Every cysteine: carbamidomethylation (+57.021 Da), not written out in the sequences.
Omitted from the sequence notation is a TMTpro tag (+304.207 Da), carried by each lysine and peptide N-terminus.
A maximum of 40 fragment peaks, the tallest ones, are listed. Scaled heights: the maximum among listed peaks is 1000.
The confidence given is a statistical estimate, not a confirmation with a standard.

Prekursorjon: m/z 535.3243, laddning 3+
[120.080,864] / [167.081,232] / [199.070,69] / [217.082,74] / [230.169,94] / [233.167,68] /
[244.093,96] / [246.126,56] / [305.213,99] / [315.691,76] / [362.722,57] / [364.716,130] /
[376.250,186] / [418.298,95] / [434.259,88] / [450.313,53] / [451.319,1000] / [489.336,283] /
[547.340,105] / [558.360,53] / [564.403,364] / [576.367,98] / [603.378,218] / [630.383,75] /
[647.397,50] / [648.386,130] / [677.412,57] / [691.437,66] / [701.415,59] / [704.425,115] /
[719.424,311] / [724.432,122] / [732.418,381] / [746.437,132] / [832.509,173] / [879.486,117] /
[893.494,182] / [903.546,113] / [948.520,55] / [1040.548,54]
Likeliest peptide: IASTSEFLK
Est. probability: 99%
Runners-up: none close
PTMs: only the fixed ones; Precursor error: +2.0 ppm; Backbone bonds with an ion: 7 of 8; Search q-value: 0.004; Measured neutral mass: 1602.951 Da; Residues whose order the peaks leave open: S5-E6
Identified fragments:
ion	m/z
Imm-F	120.080
internal SE-H2O	199.070
internal SE	217.082
intact tag	305.213
b1+	418.298
y1+	451.319
b2+	489.336
b3-H2O+	558.360
y2+	564.403
b3+	576.367
b4+	677.412
b5-H2O+	746.437
b6+	893.494
b7+	1040.548

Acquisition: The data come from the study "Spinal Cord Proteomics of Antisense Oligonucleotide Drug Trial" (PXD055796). Sampled organism(s): Homo sapiens. Sample details: run type: fraction series; material: spinal cord tissue; extract: high-pH reversed-phase peptide fraction; fraction: 06. The digest was prepared with trypsin. How were the spectra acquired? On Orbitrap Astral, using HCD.